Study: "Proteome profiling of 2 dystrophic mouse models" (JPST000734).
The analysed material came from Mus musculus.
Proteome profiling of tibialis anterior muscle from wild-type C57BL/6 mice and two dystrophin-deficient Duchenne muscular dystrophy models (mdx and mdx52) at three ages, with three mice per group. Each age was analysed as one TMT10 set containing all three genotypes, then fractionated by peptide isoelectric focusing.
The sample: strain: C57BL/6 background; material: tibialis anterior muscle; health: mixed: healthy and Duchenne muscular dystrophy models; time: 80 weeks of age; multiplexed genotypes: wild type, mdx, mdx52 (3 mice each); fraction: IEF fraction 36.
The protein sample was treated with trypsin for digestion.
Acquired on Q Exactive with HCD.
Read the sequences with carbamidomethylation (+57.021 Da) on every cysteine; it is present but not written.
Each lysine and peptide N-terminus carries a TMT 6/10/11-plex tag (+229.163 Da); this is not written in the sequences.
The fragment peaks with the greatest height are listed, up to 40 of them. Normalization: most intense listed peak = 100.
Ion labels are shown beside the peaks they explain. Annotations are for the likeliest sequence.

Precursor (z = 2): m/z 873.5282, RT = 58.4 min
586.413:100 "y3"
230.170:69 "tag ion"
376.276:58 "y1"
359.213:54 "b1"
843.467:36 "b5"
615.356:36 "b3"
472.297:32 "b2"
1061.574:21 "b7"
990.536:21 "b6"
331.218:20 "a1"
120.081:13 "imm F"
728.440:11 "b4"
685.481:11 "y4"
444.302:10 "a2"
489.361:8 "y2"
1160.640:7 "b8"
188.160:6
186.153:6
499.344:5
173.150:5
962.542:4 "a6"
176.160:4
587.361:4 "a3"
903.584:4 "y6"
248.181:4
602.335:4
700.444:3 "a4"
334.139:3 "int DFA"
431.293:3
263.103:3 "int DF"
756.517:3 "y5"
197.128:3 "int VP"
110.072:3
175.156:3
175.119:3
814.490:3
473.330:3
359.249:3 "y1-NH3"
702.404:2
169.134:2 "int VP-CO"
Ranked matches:
1. EIE[Methyl]LDFAVPLK 0.90
Modified residues: methylation on E3; Elemental formula: C77[13C]8H138N14[15N]2O22; Monoisotopic mass: 1745.0381 Da; Explained intensity: 91%; Backbone bonds with an ion: 10 of 10; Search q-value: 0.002; From protein: Titin (Ttn, A2ASS6); Location: 13272-13282; Observed mass: 1745.042 Da; Residues the ladder does not order: none